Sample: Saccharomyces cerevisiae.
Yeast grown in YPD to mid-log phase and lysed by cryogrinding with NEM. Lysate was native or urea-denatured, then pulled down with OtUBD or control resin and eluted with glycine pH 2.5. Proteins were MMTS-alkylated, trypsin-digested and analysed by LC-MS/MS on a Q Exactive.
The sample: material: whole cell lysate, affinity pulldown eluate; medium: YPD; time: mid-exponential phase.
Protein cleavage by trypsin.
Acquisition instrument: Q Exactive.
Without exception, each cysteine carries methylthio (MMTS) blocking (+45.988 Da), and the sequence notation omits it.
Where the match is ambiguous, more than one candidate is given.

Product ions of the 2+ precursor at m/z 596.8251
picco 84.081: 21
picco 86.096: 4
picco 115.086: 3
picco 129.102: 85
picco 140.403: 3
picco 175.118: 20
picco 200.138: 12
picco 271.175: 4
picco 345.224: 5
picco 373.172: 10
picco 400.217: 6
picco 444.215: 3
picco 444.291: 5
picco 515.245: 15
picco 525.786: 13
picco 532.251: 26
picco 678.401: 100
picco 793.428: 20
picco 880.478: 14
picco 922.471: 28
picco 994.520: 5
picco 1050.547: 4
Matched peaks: {"y1": 175.118, "y3": 345.224, "y4": 444.291, "y6": 678.401, "y7": 793.428, "y8": 922.471, "y9^2+": 525.786, "b3": 271.175, "b4": 400.217, "b5": 515.245, "a2": 115.086, "int(AK)": 200.138, "int(KED)": 373.172, "K-NH3 immonium": 84.081}
Peptide: AAKEDPHVAVR
Certainty: 99%
Lower-ranked matches: none in contention
Chemical formula: C51H85N17O16
Calculated monoisotopic mass: 1191.6360 Da
Mass error: -0.3 ppm
Matched intensity: 64%
Backbone bonds with an ion: 7 of 10
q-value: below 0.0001
Protein: Deoxyhypusine hydroxylase (LIA1, P47120)
Protein positions: 133-143
Residues the ladder does not order: P6-H7, A9-V10